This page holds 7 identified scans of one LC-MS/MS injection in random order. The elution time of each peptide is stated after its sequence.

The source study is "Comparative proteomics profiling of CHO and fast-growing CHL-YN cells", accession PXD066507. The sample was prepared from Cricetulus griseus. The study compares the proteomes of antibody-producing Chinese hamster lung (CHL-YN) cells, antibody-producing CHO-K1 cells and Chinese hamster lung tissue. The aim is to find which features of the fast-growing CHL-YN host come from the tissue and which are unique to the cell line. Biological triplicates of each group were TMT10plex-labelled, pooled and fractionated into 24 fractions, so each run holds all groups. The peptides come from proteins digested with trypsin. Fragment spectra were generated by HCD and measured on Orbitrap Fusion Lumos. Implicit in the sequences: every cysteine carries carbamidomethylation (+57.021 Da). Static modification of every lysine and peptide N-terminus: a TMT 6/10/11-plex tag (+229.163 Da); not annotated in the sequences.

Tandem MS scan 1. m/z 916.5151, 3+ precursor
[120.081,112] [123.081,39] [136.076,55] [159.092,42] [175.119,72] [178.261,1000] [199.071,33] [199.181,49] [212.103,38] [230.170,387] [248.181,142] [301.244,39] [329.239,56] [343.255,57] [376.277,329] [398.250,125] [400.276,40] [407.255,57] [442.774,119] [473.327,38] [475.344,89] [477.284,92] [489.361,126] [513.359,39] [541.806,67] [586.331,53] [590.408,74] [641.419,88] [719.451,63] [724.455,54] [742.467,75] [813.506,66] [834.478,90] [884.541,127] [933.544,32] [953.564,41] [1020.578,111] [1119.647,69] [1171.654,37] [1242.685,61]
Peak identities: 376.277 [y1 +K] | 489.361 [y2 +I] | 590.408 [y3 +T] | 719.451 [y4 +E] | 834.478 [y5 +D] | 933.544 [y6 +V] | 1020.578 [y7 +S] | 1119.647 [y8 +V] | 343.255 [b1 +I] | 641.419 [b4 +NAL] | 742.467 [b5 +T] | 813.506 [b6 +A] | 884.541 [b7 +A] | 1171.654 [b10 +SEA] | 1242.685 [b11 +A] | 724.455 [b5-H2O] | 953.564 [b8-H2O] | 230.170 [whole tag]
Ranking:
1. INALTAASEAACLIVSVDETIK (0.99)
tR = 82.9 min

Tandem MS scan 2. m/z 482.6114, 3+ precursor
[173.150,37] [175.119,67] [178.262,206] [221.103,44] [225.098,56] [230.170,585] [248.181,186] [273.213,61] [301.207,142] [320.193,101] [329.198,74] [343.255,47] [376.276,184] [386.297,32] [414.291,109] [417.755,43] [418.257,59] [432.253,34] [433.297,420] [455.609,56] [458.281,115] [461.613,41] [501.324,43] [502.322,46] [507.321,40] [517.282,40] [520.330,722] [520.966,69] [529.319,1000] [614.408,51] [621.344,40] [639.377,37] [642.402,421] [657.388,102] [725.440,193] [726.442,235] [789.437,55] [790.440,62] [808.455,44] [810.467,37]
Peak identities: 376.276 [y1 +K] | 433.297 [y2 +G] | 520.330 [y3 +S] | 657.388 [y4 +H] | 329.198 [y4++] | 301.207 [b1 +A] | 414.291 [b2 +L] | 529.319 [b3 +D] | 642.402 [b4 +L] | 789.437 [b5 +M[+15.9949]] | 502.322 [y3-H2O] | 639.377 [y4-H2O] | 320.193 [y4-H2O++] | 725.440 [b5-CH4SO] | 273.213 [a1] | 386.297 [a2] | 501.324 [a3] | 614.408 [a4] | 225.098 [HS internal] | 230.170 [whole tag]
Ranking:
1. ALDLM[+15.9949]HSGK (0.99)
tR = 39.8 min

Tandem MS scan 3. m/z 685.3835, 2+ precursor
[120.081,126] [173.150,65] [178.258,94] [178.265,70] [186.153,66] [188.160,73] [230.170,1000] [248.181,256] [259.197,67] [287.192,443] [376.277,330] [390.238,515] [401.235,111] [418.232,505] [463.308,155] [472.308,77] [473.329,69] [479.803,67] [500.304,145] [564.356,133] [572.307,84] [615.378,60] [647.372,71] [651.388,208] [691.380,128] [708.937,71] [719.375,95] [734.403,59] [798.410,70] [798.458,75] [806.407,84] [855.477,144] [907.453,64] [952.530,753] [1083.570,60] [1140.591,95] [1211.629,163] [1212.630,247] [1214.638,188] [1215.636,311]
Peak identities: 376.277 [y1 +K] | 463.308 [y2 +S] | 564.356 [y3 +T] | 651.388 [y4 +S] | 798.458 [y5 +F] | 855.477 [y6 +G] | 952.530 [y7 +P] | 1083.570 [y8 +M] | 287.192 [b1 +G] | 418.232 [b2 +M] | 572.307 [b4 +PG] | 719.375 [b5 +F] | 806.407 [b6 +S] | 907.453 [b7 +T] | 259.197 [a1] | 390.238 [a2] | 691.380 [a5] | 120.081 [immonium F] | 230.170 [whole tag]
Ranking:
1. GMPGFSTSK (0.99)
tR = 50.8 min

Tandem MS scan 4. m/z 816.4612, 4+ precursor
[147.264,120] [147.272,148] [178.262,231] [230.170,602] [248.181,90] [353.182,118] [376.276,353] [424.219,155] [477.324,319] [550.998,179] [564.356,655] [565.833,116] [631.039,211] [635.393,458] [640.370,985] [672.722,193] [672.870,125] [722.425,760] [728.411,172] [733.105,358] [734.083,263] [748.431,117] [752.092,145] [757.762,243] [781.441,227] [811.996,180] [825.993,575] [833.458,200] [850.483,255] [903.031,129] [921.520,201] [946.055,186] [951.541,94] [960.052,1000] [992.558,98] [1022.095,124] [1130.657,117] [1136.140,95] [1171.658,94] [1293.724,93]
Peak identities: 376.276 [y1 +K] | 477.324 [y2 +T] | 564.356 [y3 +S] | 635.393 [y4 +A] | 722.425 [y5 +S] | 850.483 [y6 +Q] | 921.520 [y7 +A] | 992.558 [y8 +A] | 672.870 [y12++] | 1130.657 [b6] | 565.833 [b6++] | 1293.724 [b7 +Y] | 825.993 [b8++ +K] | 550.998 [b8+++] | 903.031 [b10++ +PG] | 960.052 [b11++ +N] | 640.370 [b11+++] | 672.722 [b12+++ +P] | 734.083 [b14+++ +PS] | 1136.140 [b15++ +A] | 757.762 [b15+++] | 1171.658 [b16++ +A] | 781.441 [b16+++] | 833.458 [y6-NH3] | 951.541 [b11-NH3++] | 353.182 [PPSA internal] | 424.219 [PPSAA internal] | 230.170 [whole tag]
Ranking:
1. QKTGQEYKPGNPPSAAAQSASTK (0.99)
tR = 35.3 min

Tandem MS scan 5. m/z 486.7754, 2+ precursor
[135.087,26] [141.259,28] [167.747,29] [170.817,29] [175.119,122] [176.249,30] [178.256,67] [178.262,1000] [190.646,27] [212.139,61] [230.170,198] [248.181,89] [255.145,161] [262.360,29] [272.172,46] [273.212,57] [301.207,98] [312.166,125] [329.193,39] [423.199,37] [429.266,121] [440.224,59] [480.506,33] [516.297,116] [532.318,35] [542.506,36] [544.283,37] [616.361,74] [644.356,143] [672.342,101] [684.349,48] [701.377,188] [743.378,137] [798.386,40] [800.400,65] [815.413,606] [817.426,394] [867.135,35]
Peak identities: 175.119 [y1 +R] | 272.172 [y2 +P] | 329.193 [y3 +G] | 544.283 [y5 +SQ] | 672.342 [y6 +Q] | 301.207 [b1 +A] | 429.266 [b2 +Q] | 516.297 [b3 +S] | 644.356 [b4 +Q] | 701.377 [b5 +G] | 255.145 [y2-NH3] | 312.166 [y3-NH3] | 440.224 [y4-NH3] | 684.349 [b5-NH3] | 273.212 [a1] | 616.361 [a4] | 230.170 [whole tag]
Ranking:
1. AQSQGPR (0.99)
tR = 11.9 min

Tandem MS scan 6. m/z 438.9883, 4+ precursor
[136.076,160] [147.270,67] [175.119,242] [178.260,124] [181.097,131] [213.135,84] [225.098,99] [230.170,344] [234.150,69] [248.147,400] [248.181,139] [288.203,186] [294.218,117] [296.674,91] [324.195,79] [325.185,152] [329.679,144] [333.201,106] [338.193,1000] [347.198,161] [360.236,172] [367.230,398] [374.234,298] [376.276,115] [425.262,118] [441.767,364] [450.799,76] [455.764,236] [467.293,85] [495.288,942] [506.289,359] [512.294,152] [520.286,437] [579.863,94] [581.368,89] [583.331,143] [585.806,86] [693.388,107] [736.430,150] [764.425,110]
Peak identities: 175.119 [y1 +R] | 288.203 [y2 +L] | 425.262 [y3 +H] | 213.135 [y3++] | 512.294 [y4 +S] | 583.331 [y5 +A] | 294.218 [b1++ +K] | 374.234 [b2++ +C] | 455.764 [b3++ +Y] | 520.286 [b4++ +E] | 585.806 [b5++ +M] | 136.076 [immonium Y] | 230.170 [whole tag]
Ranking:
1. KCYEMASHLR (0.99)
tR = 37.5 min

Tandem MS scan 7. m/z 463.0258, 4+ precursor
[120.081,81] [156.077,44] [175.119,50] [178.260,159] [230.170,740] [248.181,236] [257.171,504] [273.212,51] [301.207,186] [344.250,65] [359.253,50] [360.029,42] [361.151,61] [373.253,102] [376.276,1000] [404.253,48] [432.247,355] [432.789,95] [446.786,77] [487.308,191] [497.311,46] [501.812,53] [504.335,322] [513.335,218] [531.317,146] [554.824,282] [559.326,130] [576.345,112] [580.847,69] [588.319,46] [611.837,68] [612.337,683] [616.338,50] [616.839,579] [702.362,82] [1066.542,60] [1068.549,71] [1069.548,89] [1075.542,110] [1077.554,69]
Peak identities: 376.276 [y1 +K] | 513.335 [y2 +H] | 257.171 [y2++] | 373.253 [b3++ +KGT] | 446.786 [b4++ +F] | 497.311 [b5++ +T] | 554.824 [b6++ +D] | 612.337 [b7++ +D] | 359.253 [y1-NH3] | 120.081 [immonium F] | 230.170 [whole tag]
Ranking:
1. KGTFTDDLHK (0.98)
tR = 43.9 min